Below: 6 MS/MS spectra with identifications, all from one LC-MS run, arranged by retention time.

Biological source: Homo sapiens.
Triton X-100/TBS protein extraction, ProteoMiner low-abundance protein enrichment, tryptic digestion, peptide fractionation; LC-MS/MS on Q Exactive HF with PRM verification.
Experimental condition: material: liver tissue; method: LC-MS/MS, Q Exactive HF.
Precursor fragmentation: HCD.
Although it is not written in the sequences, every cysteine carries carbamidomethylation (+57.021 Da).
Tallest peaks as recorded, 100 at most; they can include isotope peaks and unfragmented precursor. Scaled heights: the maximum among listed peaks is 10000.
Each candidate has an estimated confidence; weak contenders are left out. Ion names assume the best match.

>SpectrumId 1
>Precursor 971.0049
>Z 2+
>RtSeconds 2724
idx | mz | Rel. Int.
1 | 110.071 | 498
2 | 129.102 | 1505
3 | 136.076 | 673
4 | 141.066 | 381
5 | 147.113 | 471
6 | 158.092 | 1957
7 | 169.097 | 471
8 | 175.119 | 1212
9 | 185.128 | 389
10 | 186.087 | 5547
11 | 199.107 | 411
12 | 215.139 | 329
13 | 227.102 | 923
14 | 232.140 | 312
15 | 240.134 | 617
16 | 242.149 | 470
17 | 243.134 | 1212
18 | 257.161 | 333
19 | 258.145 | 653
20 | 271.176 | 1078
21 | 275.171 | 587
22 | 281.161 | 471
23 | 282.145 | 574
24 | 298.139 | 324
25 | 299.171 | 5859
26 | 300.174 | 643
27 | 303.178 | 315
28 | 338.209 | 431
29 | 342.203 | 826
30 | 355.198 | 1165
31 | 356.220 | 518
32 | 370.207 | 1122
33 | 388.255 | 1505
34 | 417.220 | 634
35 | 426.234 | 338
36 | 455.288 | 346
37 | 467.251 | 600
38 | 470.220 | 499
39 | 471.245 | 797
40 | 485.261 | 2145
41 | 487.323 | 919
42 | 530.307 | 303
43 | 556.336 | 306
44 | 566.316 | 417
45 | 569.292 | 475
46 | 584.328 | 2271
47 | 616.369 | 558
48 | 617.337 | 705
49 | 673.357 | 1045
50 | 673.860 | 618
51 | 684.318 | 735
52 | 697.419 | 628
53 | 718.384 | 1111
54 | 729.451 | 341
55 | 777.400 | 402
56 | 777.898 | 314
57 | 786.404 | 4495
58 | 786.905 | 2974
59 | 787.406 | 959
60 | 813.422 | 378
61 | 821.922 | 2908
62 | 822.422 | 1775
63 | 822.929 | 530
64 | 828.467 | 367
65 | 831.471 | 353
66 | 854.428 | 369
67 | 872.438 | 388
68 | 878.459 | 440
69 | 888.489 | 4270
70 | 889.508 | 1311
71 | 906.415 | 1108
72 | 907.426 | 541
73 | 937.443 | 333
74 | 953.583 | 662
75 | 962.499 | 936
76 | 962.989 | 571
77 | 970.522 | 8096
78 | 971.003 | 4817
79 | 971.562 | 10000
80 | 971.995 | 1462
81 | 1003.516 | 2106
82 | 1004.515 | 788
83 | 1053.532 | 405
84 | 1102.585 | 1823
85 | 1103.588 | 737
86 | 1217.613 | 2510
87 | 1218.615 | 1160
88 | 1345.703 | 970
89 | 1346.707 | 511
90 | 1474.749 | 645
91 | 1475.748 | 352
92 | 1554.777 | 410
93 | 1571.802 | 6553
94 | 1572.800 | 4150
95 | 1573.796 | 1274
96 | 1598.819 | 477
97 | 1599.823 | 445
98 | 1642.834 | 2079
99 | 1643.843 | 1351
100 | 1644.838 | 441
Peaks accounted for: 1571.80 = y15; 299.17 = b3; 186.09 = b2; 971.00 = parent^2; 786.40 = y15^2; 888.49 = y9; 1572.80 = y15 iso1; 786.91 = y15^2 iso1; 821.92 = y16^2; 1217.61 = y12; 1003.52 = y10; 1642.83 = y16; 158.09 = a2; 1102.59 = y11; 822.42 = y16^2 iso1; 1643.84 = y16 iso1; 1573.80 = y15 iso2; 175.12 = y1; 355.20 = internal PEK; 1218.62 = y12 iso1; 370.21 = b4; 718.38 = y7; 271.18 = a3; 673.36 = y13^2; 1345.70 = y13; 787.41 = y15^2 iso2; 962.50 = parent-17^2; 227.10 = internal PE; 1004.52 = y10 iso1; 1103.59 = y11 iso1; 684.32 = internal PEKDVD; 617.34 = y6; 258.15 = internal EK; 1474.75 = y14; 300.17 = b3 iso1; 417.22 = y4; 673.86 = y13^2 iso1; 240.13 = internal EK-18; 282.15 = b3-17; 822.93 = y16^2 iso2; 1346.71 = y13 iso1; 569.29 = internal PEKDV; 169.10 = internal AP; 281.16 = b3-18; 1644.84 = y16 iso2; 878.46 = y17^2; 199.11 = internal PE-28; 1554.78 = y15-17; 777.40 = y15-18^2; 185.13 = internal AI; 831.47 = y8; 1475.75 = y14 iso1; 426.23 = internal APEK; 215.14 = internal LT; 298.14 = internal APE; 303.18 = y3; 777.90 = y15-18^2 iso1; 232.14 = y2; 530.31 = y5
Candidates: {"NAIAPEKDVDGLTSINAGR": "99%"}

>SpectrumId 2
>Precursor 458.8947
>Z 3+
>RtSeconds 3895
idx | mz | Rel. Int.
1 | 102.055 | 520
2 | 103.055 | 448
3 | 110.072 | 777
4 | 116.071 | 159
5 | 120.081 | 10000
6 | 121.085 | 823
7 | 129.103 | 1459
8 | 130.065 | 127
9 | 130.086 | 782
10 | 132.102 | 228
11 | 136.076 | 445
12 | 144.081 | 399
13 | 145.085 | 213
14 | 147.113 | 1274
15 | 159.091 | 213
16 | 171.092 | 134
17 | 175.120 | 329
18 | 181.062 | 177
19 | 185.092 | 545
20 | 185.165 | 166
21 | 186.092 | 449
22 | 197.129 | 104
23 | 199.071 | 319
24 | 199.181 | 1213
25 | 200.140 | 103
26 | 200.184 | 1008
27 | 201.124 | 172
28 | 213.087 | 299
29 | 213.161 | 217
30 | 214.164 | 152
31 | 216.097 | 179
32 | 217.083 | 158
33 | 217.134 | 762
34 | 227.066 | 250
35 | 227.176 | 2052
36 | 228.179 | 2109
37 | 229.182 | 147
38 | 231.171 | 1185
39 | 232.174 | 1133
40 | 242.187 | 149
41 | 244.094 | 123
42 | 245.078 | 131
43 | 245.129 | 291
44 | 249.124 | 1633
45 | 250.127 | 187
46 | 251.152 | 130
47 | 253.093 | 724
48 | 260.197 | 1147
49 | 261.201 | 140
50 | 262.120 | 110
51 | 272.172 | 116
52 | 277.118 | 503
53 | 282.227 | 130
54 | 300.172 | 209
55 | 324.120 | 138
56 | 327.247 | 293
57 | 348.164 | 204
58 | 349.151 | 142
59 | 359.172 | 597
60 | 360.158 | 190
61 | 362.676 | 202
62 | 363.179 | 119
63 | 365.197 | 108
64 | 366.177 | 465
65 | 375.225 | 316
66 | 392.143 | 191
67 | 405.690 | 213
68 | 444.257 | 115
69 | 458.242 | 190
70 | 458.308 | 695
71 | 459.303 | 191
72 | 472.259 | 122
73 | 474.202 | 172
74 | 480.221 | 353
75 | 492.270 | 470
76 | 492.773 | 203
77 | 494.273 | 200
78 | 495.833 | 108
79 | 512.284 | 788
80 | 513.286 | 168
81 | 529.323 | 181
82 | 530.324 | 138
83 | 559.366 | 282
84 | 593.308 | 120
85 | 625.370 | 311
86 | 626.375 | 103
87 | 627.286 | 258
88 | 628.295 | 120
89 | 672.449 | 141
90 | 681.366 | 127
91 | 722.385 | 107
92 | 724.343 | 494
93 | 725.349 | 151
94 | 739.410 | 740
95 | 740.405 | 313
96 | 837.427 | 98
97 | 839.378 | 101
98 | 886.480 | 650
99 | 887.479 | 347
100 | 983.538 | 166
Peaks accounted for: 120.08 = immonium F; 249.12 = a2; 129.10 = y1-18; 147.11 = y1; 260.20 = y2; 121.09 = immonium F iso1; 512.28 = y4; 130.09 = y1-17; 110.07 = immonium H; 217.13 = internal PF-28; 739.41 = y6; 253.09 = internal HD; 886.48 = y7; 359.17 = internal PFN; 185.09 = internal DP-28; 102.06 = immonium E; 277.12 = b2; 724.34 = internal PFNIHD; 492.27 = y8^2; 366.18 = internal IHD; 480.22 = internal NIHD; 887.48 = y7 iso1; 375.23 = y3; 625.37 = y5; 213.09 = internal DP; 245.13 = internal PF; 227.07 = internal ED-18; 492.77 = y8^2 iso1; 494.27 = y4-18; 392.14 = b3; 360.16 = internal DPF; 250.13 = a2 iso1; 474.20 = internal DPFN; 513.29 = y4 iso1; 983.54 = y8; 217.08 = internal ED-28; 725.35 = internal PFNIHD iso1; 242.19 = y2-18; 261.20 = y2 iso1; 245.08 = internal ED; 251.15 = internal IH; 472.26 = internal PFNI; 262.12 = internal FN; 365.20 = internal NIH; 722.39 = y6-17; 626.38 = y5 iso1
Candidates: {"FEDPFNIHDLK": "99%"}
From protein: ATP-dependent 6-phosphofructokinase, liver type (PFKL, P17858)

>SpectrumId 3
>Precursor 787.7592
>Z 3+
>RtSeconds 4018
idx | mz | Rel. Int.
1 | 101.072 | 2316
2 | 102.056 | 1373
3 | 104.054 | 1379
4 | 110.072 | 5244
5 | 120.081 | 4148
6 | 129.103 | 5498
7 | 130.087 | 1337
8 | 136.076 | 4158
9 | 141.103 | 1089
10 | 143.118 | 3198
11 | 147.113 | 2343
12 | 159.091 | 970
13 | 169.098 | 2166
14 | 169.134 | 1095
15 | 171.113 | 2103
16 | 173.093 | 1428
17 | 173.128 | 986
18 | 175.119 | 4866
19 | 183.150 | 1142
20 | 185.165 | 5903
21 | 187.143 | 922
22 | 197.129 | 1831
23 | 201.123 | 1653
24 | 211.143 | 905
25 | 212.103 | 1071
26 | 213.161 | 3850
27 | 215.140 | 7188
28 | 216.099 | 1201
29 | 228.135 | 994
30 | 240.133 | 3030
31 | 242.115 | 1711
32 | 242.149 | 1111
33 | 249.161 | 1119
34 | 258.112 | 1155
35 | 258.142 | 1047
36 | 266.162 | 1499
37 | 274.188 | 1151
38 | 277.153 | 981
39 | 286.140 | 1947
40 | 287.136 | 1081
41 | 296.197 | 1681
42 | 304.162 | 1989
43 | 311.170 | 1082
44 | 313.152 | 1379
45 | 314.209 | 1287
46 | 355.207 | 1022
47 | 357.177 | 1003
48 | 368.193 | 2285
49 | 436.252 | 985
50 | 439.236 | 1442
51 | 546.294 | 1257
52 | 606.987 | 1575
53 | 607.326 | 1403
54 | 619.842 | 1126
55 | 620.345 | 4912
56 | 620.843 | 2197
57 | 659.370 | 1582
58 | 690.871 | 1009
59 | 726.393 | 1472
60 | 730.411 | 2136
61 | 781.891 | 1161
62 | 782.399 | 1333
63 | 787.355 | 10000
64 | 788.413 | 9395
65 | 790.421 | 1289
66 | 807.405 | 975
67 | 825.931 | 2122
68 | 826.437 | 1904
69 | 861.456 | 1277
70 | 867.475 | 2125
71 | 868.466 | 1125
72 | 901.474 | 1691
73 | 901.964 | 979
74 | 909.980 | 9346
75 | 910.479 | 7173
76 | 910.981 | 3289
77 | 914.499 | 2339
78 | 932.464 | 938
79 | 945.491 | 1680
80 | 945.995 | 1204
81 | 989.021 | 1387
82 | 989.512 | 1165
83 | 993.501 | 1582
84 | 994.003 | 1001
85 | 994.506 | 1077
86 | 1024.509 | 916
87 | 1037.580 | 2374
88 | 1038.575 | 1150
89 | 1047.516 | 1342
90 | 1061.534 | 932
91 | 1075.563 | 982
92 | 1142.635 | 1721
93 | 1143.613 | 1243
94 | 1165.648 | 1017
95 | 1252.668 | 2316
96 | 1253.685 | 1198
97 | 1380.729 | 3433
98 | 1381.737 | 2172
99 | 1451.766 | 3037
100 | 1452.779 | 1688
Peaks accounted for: 909.98 = y18^2; 910.48 = y18^2 iso1; 185.17 = a2; 110.07 = immonium H; 175.12 = y1; 213.16 = b2; 1380.73 = y13; 910.98 = y18^2 iso2; 1451.77 = y14; 240.13 = internal APA; 1037.58 = y9; 101.07 = immonium Q; 1252.67 = y11; 368.19 = internal PAAQ; 1381.74 = y13 iso1; 730.41 = y6; 867.48 = y7; 825.93 = y16^2; 304.16 = y2; 826.44 = y16^2 iso1; 901.47 = y18-17^2; 1452.78 = y14 iso1; 296.20 = b3-18; 945.49 = y19^2; 659.37 = y5; 726.39 = y14^2; 989.02 = y20^2; 102.06 = immonium E; 782.40 = y15-17^2 iso1; 790.42 = y15^2; 314.21 = b3; 861.46 = y17^2; 546.29 = y4; 946.00 = y19^2 iso1; 216.10 = internal GAS; 781.89 = y15-17^2; 1038.58 = y9 iso1; 311.17 = internal APAA; 287.14 = y2-17; 1165.65 = y10; 690.87 = y13^2
Candidates: {"VLTASAPAAQAGASQGLHALLEER": "99%"}
From protein: Coiled-coil and C2 domain-containing protein 1B (CC2D1B, Q5T0F9)

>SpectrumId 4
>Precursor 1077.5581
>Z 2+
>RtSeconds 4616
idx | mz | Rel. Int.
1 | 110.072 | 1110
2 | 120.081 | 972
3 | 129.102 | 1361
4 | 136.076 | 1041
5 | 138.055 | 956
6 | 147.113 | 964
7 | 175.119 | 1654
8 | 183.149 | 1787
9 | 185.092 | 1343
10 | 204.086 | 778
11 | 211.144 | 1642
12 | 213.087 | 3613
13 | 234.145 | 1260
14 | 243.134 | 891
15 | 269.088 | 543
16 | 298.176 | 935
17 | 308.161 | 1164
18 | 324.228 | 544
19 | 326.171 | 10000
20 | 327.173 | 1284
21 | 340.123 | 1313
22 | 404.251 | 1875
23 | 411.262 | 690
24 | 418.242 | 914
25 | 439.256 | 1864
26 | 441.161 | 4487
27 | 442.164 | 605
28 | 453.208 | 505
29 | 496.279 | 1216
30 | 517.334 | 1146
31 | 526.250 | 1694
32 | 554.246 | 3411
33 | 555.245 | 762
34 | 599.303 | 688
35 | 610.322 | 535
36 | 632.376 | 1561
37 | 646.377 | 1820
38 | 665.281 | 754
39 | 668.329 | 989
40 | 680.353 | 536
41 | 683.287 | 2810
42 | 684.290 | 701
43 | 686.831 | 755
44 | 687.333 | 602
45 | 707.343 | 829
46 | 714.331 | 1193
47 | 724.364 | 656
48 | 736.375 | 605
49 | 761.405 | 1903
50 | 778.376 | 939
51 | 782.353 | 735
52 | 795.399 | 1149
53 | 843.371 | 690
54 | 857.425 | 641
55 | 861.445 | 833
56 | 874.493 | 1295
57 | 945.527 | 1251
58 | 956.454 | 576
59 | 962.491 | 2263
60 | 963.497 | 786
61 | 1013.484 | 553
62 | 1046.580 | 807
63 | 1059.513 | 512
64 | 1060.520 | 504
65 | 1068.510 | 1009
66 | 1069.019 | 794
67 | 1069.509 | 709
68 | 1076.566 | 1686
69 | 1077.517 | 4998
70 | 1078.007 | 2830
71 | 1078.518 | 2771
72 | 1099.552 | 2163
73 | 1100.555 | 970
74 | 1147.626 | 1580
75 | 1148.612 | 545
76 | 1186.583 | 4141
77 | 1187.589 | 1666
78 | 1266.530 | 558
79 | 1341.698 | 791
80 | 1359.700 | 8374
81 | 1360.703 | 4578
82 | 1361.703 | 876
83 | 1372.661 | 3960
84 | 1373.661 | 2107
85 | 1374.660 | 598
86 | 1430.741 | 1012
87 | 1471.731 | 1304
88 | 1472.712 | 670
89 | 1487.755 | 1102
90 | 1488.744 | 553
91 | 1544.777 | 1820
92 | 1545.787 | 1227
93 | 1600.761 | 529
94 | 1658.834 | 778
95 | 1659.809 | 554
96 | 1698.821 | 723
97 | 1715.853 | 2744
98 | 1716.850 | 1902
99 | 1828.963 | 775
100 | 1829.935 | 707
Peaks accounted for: 326.17 = b3; 1359.70 = y13; 1360.70 = y13 iso1; 213.09 = b2; 1715.85 = y18; 761.41 = y7; 1716.85 = y18 iso1; 404.25 = y4; 439.26 = b4; 646.38 = y6; 1544.78 = y16; 183.15 = internal PI-28; 211.14 = internal PI; 1147.63 = y11; 129.10 = y1-18; 185.09 = a2; 874.49 = y8; 327.17 = b3 iso1; 234.15 = y2; 945.53 = y9; 1545.79 = y16 iso1; 496.28 = b5; 308.16 = b3-18; 795.40 = b9; 517.33 = y5; 1487.76 = y15; 1430.74 = y14; 147.11 = y1; 778.38 = b9-17; 298.18 = a3; 243.13 = internal EL; 1361.70 = y13 iso2; 707.34 = b8-17; 1046.58 = y10; 1341.70 = y13-18; 1658.83 = y17; 1698.82 = y18-17; 411.26 = a4; 599.30 = internal PDTTAL; 724.36 = b8; 324.23 = internal PII; 680.35 = y13^2; 610.32 = b6
Candidates: {"N[Deamidated]PIIGNGGAPDTTALDELGLSK": "90%"}
From protein: Carbamoyl-phosphate synthase [ammonia], mitochondrial (CPS1, P31327)

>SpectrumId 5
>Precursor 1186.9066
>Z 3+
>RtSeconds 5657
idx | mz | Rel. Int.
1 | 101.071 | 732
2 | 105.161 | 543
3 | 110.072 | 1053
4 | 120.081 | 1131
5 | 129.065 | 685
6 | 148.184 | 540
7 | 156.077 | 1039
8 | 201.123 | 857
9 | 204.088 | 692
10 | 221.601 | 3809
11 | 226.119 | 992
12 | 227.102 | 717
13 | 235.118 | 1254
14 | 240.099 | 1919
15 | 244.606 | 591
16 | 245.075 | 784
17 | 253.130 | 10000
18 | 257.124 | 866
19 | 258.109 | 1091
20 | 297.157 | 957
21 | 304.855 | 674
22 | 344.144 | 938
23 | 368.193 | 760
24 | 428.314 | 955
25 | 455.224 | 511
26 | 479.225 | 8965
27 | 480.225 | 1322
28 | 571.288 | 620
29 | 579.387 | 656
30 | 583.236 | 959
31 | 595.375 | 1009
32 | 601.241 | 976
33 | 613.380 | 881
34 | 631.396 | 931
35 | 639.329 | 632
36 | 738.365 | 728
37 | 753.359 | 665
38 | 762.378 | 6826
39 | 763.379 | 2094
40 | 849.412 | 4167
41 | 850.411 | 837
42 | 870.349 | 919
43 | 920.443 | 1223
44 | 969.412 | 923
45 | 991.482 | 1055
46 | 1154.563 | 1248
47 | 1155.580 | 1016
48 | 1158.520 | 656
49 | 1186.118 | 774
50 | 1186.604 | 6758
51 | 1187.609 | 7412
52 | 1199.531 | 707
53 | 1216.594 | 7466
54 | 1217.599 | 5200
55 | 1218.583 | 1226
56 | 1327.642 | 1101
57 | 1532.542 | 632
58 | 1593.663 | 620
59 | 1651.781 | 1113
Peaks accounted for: 253.13 = y2; 479.23 = y4; 1216.59 = y12; 762.38 = y7; 1217.60 = y12 iso1; 849.41 = y8; 763.38 = y7 iso1; 240.10 = b2-18; 480.23 = y4 iso1; 235.12 = y2-18; 920.44 = y9; 258.11 = b2; 991.48 = y10; 110.07 = immonium H; 156.08 = y1; 226.12 = internal QP; 601.24 = b5; 583.24 = b5-18; 297.16 = internal PQA; 344.14 = internal VDE; 257.12 = internal QQ; 201.12 = internal TV; 850.41 = y8 iso1; 245.08 = internal DE; 368.19 = internal PQAA; 101.07 = immonium Q; 227.10 = internal PE; 1199.53 = b10-18; 455.22 = internal PQAAS
Candidates: {"EQVDEWTVETVEVVNSLQQQPQAASPSVPEPH picked at isotope +1": "85%", "something else": "15%"}
From protein: Caprin-1 (CAPRIN1, Q14444)

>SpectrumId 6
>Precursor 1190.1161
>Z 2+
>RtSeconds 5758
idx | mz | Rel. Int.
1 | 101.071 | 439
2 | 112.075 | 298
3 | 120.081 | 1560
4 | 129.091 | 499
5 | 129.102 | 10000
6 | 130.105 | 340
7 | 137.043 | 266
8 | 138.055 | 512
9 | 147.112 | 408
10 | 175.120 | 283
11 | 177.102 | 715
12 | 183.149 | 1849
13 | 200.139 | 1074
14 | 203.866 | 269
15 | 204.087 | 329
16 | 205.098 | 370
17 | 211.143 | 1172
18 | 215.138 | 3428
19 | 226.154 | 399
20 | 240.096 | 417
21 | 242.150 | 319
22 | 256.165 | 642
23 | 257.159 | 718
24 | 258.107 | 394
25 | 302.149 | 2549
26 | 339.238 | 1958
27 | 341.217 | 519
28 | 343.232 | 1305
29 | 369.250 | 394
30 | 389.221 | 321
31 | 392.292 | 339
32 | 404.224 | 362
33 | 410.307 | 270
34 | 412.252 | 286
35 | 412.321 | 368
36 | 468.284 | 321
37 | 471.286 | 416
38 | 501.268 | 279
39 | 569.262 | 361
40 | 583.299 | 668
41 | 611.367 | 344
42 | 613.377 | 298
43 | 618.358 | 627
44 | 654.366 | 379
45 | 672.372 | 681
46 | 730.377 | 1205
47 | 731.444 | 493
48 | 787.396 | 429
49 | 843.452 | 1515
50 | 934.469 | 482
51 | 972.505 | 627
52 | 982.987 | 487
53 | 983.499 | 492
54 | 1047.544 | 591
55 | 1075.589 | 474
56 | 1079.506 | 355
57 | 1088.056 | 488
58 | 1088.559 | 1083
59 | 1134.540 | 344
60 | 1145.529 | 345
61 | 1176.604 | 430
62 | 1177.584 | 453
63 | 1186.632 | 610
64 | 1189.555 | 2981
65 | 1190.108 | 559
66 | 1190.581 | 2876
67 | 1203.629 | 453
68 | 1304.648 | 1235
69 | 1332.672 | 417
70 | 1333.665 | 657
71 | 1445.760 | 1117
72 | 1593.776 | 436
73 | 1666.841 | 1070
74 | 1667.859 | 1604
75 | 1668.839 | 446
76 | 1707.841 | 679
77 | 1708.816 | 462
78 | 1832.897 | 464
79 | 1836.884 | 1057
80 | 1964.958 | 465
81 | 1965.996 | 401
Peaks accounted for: 215.14 = y2; 302.15 = b3; 339.24 = internal PIK; 120.08 = immonium F; 343.23 = y3; 1304.65 = b11; 730.38 = internal PIKEDF; 1445.76 = y13; 1088.56 = y19^2 iso1; 1836.88 = y16; 257.16 = internal GAK; 177.10 = a2; 672.37 = b6; 1707.84 = y15; 1333.67 = y12 iso1; 618.36 = y6; 1186.63 = y11-17; 1047.54 = b9; 1190.11 = parent^2; 731.44 = y7; 1088.06 = y19^2; 982.99 = y17^2; 934.47 = b8; 1075.59 = y10; 1964.96 = y17; 1203.63 = y11; 101.07 = immonium Q; 1176.60 = b10; 787.40 = b7; 1332.67 = y12; 471.29 = y5; 1966.00 = b17; 654.37 = b6-18; 205.10 = b2; 468.28 = internal PIKE
Candidates: {"GFPIKEDFLEQSEQLFGAKPV": "99%"}
From protein: Alpha-2-antiplasmin (SERPINF2, P08697)